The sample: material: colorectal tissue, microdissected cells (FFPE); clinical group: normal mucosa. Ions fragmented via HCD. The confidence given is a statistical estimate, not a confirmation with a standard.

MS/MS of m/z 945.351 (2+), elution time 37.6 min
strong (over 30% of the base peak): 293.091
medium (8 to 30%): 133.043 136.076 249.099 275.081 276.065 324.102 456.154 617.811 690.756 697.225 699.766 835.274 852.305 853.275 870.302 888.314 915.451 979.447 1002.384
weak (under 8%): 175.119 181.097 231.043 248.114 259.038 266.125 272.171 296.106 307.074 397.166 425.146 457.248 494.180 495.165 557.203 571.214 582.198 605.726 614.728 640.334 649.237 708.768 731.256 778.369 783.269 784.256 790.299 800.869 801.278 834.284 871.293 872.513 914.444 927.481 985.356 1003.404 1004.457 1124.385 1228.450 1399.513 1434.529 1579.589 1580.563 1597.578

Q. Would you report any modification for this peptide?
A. Yes, list carbamidomethylation on C16.

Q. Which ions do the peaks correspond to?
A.
293.09,y2 +C(+57.02)N
456.15,y3 +Y
557.20,y4 +T
731.26,y6 +SS
1002.38,y9 +PSS
266.13,b2 +QH
397.17,b3 +M
801.28,b7
888.31,b8 +S
985.36,b9 +P
1434.53,b14
1597.58,b15 +Y
275.08,y2-H2O
276.07,y2-NH3
248.11,b2-H2O
249.10,b2-NH3
494.18,b4-H2O
495.17,b4-NH3
582.20,b5-NH3
697.23,b6-NH3
783.27,b7-H2O
784.26,b7-NH3
870.30,b8-H2O
871.29,b8-NH3
571.21,b11-H2O++
1228.45,b12-H2O
614.73,b12-H2O++
708.77,b14-H2O++
1579.59,b15-H2O
1580.56,b15-NH3
790.30,b15-H2O++
296.11,int(YC(+57.02)-CO)
324.10,int(YC(+57.02))
425.15,int(TYC(+57.02))
133.04,imm(C(cam))
136.08,imm(Y)

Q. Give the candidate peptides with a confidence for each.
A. QHMDSDSSPSSSSTYC(+57.02)N
Probability: 99%
Other candidates: none

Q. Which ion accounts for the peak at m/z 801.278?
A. Ion b7 is the peak at m/z 801.278: the first 7 residues (QHMDSDS), charge 1+.

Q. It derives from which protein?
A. Ribonuclease pancreatic (RNASE1, P07998), residues 39 to 55.